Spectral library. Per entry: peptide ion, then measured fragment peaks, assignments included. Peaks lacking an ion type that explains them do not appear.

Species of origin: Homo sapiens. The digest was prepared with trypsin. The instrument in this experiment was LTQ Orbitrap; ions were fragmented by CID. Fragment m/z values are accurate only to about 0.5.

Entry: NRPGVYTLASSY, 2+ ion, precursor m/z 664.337
271.2;0.19 b2
356.2;0.19 y3
530.3;0.52 b10^2
573.9;0.55 b11^2
804.3;0.68 y7
901.6;0.59 b8
972.7;1.00 b9
973.6;0.25 b9+i
1057.4;0.51 y10
1058.5;0.16 y10+i
1059.7;0.55 b10
Chance of being right: 99%

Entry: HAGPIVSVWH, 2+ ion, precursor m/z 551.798
209.1;0.28 b2
342.3;0.15 y2
542.5;1.00 parent-H2O^2
644.4;0.08 b7-H2O
761.5;0.16 b8
837.3;0.14 y7
894.5;0.24 y8
947.5;0.47 b9
948.4;0.19 b9+i
965.3;0.13 y9
Chance of being right: 99%